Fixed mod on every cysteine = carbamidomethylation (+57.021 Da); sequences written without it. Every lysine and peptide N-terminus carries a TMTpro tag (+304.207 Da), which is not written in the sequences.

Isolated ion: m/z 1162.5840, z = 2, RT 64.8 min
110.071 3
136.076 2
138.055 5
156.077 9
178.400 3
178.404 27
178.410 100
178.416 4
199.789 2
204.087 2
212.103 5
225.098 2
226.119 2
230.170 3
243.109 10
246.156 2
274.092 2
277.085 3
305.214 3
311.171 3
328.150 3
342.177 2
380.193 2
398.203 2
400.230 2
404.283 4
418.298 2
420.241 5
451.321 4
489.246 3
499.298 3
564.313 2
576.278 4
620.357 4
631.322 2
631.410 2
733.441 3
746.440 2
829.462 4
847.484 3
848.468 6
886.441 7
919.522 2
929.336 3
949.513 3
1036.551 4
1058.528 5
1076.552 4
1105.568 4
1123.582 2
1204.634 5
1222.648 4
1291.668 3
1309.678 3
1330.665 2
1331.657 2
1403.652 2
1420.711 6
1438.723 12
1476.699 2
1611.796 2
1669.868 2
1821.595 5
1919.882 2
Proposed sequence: DSLLDTSSVSEPNVSFVSH
Match probability: 99%
Modified residues: only the fixed ones
Chemical formula: C94[13C]7H159N23[15N]2O37
Share of listed intensity explained: 33%
Bond coverage: 15 of 18
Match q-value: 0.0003
Protein: General transcription factor 3C polypeptide 1 (GTF3C1, Q12789)
Observed mass: 2323.153 Da
Ion assignments: y1 (156.08) | y2 (243.11) | y3 (342.18) | y4 (489.25) | y5 (576.28) | y8 (886.44) | y14 (1476.70) | b1 (420.24) | b3 (620.36) | b4 (733.44) | b5 (848.47) | b6 (949.51) | b7 (1036.55) | b8 (1123.58) | b9 (1222.65) | b10 (1309.68) | b11 (1438.72) | y2-18 (225.10) | b8-18 (1105.57) | b9-18 (1204.63) | b10-18 (1291.67) | b11-18 (1420.71) | internal PNV (311.17) | internal PNVS (398.20) | imm H (110.07) | whole tag (305.21)

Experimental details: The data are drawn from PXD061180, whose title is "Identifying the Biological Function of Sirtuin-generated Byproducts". The sample was taken from Homo sapiens. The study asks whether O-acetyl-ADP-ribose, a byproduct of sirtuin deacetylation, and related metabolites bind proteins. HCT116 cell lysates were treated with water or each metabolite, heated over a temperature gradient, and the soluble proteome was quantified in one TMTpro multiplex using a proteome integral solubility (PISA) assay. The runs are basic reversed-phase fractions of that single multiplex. Sample conditions: strain: HCT116; material: cell lysate; extract: soluble fraction after 48-58 °C heat gradient; multiplexed treatments: water control, O-acetyl-ADP-ribose, ADP-ribose, nicotinamide, NAD, AMP (1 mM each). Digestion of the proteins employed trypsin. Note that the data were acquired on Orbitrap Fusion Lumos with HCD fragmentation.